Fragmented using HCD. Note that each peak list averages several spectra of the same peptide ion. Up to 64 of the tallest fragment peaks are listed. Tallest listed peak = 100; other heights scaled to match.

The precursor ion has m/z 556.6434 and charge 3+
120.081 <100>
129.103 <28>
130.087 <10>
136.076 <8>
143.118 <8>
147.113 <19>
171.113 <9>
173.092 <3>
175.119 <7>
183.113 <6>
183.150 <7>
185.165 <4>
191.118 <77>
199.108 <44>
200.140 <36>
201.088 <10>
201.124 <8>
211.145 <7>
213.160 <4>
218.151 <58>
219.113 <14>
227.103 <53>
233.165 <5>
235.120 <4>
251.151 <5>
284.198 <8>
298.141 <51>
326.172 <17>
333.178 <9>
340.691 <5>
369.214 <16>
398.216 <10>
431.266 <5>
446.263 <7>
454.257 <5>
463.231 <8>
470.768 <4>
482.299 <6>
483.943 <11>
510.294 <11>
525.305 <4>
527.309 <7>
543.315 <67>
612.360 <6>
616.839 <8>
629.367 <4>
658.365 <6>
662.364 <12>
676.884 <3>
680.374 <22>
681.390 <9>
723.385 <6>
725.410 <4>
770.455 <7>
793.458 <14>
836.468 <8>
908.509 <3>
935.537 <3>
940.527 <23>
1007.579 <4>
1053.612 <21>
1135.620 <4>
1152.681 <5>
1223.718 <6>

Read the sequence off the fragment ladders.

Precursor m/z 556.6434, charge 3+, neutral mass 1666.908 Da.

Take water plus a proton (19.018) as the start and read the y series from the C-terminus:
y1 147.113: +128.095 = K
y2 218.151: +71.038 = A
y3 333.178: +115.027 = D
y4 446.263: +113.085 = L/I
y5 543.315: +97.052 = P
y6 680.374: +137.059 = H
y7 793.458: +113.084 = L/I
y8 940.527: +147.069 = F
y9 1053.612: +113.085 = L/I
y10 1152.681: +99.069 = V
y11 1223.718: +71.037 = A
MH+ - last y ion: 444.20 = residues left unassigned

Partial sequence: [444.20]AVLFLHPLDAK. Read L as L or I.

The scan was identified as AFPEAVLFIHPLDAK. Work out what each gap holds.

Gap 444.20 -> AFPE (444.201)
The whole peptide comes to 1666.908 Da, against 1666.908 measured.

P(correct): 0.99
Fragment ions:
147.113  y1
218.151  y2
333.178  y3
446.263  y4
543.315  y5
680.374  y6
340.691  y6^2
793.458  y7
940.527  y8
470.768  y8^2
1053.612  y9
527.309  y9^2
1152.681  y10
1223.718  y11
612.360  y11^2
676.884  y12^2
725.410  y13^2
483.943  y13^3
219.113  b2
129.103  y1-H2O
130.087  y1-NH3
200.140  y2-H2O
201.124  y2-NH3
525.305  y5-H2O
662.364  y6-H2O
191.118  a2
143.118  int(AV-CO)
171.113  int(AV)
173.092  int(EA-CO)
183.150  int(PL-CO)
185.165  int(VL-CO)
199.108  int(PE-CO)
201.088  int(EA)
211.145  int(PL)
213.160  int(VL)
227.103  int(PE)
235.120  int(HP)
251.151  int(IH)
284.198  int(AVL)
298.141  int(PEA)
326.172  int(PLD)
398.216  int(FIH)
431.266  int(AVLF)
463.231  int(HPLD)
510.294  int(PEAVL)
120.081  imm F